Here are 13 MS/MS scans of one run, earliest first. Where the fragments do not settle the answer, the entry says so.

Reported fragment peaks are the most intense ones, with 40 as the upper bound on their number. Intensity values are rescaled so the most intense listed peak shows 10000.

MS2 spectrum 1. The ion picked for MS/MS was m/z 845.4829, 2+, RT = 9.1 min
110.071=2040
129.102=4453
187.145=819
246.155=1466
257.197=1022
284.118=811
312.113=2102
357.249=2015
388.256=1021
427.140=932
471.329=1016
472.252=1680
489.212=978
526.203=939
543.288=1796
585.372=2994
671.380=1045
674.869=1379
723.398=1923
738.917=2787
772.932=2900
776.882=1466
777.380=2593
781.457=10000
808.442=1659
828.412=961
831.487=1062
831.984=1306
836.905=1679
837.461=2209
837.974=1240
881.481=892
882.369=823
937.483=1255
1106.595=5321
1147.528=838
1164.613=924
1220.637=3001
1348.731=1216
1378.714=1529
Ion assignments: none
Candidate: unidentified

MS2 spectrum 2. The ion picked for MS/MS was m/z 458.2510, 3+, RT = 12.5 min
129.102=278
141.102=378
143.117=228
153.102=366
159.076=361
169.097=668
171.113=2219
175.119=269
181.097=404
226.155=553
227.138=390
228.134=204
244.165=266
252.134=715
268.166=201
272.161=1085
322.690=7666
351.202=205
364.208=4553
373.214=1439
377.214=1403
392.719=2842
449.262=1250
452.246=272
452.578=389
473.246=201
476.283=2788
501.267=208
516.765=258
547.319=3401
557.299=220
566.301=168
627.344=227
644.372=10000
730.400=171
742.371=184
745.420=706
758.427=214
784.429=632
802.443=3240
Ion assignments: none
Candidate: no confident match
Some peaks fit a peptide that may have been co-isolated: IGTPAVTTR [z=2] - 171.113 is b2, 175.119 is y1, 272.161 is b3, 377.214 is y3, 476.283 is y4, 547.319 is y5, 644.372 is y6, 745.420 is y7, 802.443 is y8

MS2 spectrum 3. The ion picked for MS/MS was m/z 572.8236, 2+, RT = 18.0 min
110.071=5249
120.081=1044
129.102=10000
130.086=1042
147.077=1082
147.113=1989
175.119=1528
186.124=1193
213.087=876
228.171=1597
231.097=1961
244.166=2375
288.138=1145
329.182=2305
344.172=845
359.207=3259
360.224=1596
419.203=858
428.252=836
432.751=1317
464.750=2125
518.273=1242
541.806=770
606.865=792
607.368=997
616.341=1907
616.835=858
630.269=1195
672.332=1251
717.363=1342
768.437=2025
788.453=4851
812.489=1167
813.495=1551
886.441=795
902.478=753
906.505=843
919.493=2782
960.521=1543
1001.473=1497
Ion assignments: none
Candidate: no reliable match

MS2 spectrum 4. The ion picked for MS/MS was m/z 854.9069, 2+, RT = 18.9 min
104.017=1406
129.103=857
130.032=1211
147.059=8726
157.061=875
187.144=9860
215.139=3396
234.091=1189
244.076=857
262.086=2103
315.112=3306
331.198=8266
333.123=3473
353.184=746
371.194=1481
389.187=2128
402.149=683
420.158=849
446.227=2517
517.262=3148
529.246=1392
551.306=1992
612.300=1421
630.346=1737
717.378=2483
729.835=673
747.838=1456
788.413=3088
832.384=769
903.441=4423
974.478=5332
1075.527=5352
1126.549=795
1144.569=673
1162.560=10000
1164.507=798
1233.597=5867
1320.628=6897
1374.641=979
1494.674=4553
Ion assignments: none
Candidate: unassigned

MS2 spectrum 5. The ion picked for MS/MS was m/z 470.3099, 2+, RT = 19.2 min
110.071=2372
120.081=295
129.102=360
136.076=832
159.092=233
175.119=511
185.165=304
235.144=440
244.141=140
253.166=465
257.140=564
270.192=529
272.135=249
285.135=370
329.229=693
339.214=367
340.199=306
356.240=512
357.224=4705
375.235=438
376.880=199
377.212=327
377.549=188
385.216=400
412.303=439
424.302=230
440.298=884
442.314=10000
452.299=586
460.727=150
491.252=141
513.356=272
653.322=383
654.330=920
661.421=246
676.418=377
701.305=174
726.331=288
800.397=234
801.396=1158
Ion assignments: none
Candidate: not identified

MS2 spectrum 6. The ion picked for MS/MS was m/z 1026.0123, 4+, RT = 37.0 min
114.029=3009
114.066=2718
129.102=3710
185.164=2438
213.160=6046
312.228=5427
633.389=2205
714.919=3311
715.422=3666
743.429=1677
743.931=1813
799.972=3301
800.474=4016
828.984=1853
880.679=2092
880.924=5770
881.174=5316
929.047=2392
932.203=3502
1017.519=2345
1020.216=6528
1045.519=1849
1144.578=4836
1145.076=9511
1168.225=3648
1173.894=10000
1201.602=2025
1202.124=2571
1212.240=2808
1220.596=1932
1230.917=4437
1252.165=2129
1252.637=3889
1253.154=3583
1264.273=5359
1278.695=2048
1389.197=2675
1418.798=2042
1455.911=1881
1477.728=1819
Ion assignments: none
Candidate: none found

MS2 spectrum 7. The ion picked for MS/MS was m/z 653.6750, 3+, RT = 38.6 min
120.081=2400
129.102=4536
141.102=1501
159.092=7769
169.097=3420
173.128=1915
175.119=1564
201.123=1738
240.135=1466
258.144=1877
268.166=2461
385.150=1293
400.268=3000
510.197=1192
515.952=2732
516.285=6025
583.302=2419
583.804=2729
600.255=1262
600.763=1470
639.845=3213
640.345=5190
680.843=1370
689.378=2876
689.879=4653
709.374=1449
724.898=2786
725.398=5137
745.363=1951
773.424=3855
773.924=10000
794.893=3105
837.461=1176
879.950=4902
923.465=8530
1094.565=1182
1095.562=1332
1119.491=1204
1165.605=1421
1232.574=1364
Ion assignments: none
Candidate: unidentified

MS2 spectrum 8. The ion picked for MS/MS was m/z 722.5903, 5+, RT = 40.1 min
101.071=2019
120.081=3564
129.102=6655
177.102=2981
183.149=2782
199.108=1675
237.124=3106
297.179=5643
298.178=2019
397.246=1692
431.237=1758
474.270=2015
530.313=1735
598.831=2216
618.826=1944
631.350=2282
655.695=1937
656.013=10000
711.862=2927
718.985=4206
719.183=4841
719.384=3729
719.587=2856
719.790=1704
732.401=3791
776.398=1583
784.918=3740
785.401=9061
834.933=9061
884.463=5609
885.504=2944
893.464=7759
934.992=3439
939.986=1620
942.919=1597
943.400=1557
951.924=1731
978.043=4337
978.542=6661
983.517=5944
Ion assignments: none
Candidate: none found

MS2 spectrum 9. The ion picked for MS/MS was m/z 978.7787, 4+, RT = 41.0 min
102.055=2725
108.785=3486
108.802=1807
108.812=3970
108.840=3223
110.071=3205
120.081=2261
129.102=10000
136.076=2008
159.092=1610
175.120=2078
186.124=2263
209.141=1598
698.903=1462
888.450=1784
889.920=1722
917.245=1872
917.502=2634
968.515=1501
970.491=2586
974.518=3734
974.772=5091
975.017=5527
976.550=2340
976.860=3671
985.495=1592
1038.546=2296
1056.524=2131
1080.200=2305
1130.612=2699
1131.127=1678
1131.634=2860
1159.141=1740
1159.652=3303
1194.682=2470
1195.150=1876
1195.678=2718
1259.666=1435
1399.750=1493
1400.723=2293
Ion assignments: none
Candidate: no peptide assigned

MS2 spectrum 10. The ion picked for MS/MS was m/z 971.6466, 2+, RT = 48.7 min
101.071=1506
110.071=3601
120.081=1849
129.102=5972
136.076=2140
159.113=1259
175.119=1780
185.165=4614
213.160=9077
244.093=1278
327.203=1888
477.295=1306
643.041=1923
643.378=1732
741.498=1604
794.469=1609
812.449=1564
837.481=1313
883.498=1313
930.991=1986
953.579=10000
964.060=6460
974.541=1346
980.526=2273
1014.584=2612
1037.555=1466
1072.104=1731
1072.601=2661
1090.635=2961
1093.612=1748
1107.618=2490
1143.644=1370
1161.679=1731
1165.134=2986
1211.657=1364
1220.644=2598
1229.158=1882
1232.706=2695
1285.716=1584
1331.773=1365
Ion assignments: none
Candidate: no reliable match

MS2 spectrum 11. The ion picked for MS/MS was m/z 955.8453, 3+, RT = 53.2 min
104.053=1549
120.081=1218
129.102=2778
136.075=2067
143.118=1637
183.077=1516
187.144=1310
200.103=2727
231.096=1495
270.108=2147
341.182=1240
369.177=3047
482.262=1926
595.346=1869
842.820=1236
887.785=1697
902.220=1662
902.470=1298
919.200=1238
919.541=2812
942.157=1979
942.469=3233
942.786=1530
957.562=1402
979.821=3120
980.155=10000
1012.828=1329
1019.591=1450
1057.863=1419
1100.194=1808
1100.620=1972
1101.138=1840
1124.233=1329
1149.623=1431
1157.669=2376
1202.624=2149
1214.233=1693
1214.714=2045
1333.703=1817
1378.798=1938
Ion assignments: none
Candidate: no reliable match

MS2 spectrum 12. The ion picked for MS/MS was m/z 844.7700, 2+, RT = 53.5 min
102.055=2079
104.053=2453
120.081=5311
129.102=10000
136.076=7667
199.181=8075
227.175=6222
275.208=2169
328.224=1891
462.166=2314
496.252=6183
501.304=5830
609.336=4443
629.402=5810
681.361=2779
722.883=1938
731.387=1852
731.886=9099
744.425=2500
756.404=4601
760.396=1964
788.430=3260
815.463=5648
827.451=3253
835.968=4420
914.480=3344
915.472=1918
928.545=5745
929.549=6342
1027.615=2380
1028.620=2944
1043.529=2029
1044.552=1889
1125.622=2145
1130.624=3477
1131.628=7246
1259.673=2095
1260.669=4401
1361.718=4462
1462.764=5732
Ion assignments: none
Candidate: unknown

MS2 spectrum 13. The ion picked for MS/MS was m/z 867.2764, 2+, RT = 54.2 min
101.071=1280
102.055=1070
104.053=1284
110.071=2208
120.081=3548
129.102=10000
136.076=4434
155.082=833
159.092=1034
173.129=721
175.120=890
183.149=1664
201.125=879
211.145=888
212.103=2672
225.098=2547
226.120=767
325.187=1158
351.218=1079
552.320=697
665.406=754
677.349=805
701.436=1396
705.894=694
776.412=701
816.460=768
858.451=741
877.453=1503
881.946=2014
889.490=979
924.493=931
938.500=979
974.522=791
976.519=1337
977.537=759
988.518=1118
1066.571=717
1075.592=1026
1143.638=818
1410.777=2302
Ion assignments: none
Candidate: unidentified

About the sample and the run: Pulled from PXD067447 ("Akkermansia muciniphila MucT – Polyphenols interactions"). The sample is from Akkermansia muciniphila ATCC BAA-835. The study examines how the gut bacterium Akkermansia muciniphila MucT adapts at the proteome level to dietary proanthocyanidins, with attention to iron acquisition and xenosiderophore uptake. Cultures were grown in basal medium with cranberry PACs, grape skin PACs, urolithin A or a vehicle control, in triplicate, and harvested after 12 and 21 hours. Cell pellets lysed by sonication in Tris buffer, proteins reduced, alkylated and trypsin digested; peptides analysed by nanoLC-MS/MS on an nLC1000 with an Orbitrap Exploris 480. Experimental condition: strain: MucT (ATCC BAA-835); material: cells; medium: basal medium; treatment: vehicle control; time: 21 h. Proteolytic enzyme: trypsin. MS instrument: Orbitrap Exploris 480 | fragmentation: HCD.